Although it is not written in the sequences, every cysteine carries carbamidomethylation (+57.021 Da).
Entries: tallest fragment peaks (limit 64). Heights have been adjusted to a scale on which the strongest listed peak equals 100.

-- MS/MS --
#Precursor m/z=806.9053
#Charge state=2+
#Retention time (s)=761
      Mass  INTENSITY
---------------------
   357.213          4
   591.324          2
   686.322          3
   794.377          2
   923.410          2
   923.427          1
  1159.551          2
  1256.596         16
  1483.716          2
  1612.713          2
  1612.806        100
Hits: {"KIDPHVEEQFASGR": "very likely"}
Theoretical neutral mass: 1611.8005 Da
Precursor mass error: -2.8 ppm
Share of listed intensity explained: 96%
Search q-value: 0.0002
Fragment annotation: 1612.806 is p | 1256.596 is y11 | 357.213 is b3 | 686.322 is y12^2+ | 1159.551 is y10 | 794.377 is y7 | 591.324 is b5 | 923.427 is y8

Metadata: Sample origin: Nicotiana benthamiana. Sample conditions: material: leaf; treatment: TurboID-EYFP-p14 (bait); extract: streptavidin enrichment of biotinylated proteins; dose: 200 µM biotin; time: 40 h post-infiltration plus 6 h biotin; method: timsTOF Pro 2, DDA. Cleaved with trypsin.